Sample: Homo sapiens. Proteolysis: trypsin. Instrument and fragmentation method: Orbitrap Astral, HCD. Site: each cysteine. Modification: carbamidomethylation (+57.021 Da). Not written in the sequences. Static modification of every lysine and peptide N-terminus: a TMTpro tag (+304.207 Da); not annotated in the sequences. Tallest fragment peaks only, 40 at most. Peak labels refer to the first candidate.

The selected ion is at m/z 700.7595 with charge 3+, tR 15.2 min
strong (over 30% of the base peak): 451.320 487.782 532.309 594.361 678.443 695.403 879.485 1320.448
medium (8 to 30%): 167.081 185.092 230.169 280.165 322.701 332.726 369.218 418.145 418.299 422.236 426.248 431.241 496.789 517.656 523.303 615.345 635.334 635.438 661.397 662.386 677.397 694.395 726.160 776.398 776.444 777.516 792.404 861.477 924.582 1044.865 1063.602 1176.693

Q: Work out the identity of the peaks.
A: int PS-H2O at 167.081, int PS at 185.092, y(1) at 451.320, b(3) at 594.361, b(4)-H2O at 677.397, y(3) at 678.443, b(4) at 695.403, y(4) at 777.516, b(6)-H2O at 861.477, b(6) at 879.485, y(5) at 924.582, b(8) at 1063.602, b(9) at 1176.693

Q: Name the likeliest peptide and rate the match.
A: FAATPSLALFVNLK
Probability: 99%

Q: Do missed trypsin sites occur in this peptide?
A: Missed cleavages: none.

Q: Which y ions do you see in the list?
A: y1, y3, y4 and y5.

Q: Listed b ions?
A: b3, b4, b6, b8 and b9.